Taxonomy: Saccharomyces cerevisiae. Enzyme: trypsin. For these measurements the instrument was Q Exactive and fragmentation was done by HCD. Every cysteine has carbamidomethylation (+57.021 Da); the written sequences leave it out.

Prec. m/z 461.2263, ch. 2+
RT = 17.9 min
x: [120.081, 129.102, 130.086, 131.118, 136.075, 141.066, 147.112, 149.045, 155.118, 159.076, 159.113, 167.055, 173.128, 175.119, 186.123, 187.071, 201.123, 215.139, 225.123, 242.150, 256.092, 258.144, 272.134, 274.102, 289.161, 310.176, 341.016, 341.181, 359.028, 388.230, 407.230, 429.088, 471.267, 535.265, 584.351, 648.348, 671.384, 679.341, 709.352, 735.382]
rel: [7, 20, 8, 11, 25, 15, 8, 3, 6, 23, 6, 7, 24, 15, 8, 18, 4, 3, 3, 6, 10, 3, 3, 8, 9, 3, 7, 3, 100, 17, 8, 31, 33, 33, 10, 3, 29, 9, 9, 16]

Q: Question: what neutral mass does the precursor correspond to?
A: Take the m/z, subtract 1.00728, multiply what remains by 2, and you get 920.438 Da.

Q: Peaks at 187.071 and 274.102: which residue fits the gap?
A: Gap: 87.031 | Match: serine (S) | Residue mass: 87.032

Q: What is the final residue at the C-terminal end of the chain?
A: R = arginine.

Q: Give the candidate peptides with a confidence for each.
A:
1. GESIM(+15.99)VNR: almost certain, 99%

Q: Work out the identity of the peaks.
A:
* 535.265 = y4
* 471.267 = y4-64
* 671.384 = y6-64
* 159.076 = a2
* 187.071 = b2
* 388.230 = y3
* 735.382 = y6
* 175.119 = y1
* 256.092 = b3-18
* 584.351 = y5-64
* 289.161 = y2
* 274.102 = b3
* 272.134 = y2-17
* 648.348 = y5